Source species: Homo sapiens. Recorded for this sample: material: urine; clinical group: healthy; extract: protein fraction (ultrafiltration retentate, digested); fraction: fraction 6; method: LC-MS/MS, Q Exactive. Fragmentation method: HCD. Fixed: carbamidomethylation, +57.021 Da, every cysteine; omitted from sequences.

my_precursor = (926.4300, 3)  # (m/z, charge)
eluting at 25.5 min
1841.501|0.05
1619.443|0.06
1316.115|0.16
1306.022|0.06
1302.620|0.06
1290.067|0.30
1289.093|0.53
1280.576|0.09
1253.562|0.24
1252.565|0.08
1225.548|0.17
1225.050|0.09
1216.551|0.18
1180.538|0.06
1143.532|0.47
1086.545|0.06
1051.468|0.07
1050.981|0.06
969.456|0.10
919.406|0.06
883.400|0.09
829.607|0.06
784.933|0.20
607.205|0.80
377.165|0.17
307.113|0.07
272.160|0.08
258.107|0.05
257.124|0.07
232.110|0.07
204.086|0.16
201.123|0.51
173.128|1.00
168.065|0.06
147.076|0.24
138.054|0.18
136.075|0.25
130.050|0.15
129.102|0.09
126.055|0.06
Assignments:
m/z 130.050: y1-NH3
m/z 136.075: imm. Y
m/z 147.076: y1
m/z 173.128: a2
m/z 201.123: b2
m/z 257.124: y2-H2O
m/z 258.107: y2-NH3
m/z 272.160: b3
m/z 919.406: y9
m/z 969.456: y18²⁺
m/z 1050.981: y19²⁺
m/z 1143.532: y21²⁺
m/z 1216.551: b23²⁺
m/z 1225.050: y22²⁺
m/z 1225.548: y22²⁺ 13C
m/z 1253.562: y23²⁺
m/z 1280.576: y24-NH3²⁺
m/z 1289.093: y24²⁺
m/z 1316.115: b25²⁺
First choice: TVAGYGQYSRPAEFETTSERGSGAQQ (90%)
Modified residues: none | Calculated mass: 2776.2689 Da | Precursor error: -0.2 ppm | Share of listed intensity explained: 62% | Species: Homo sapiens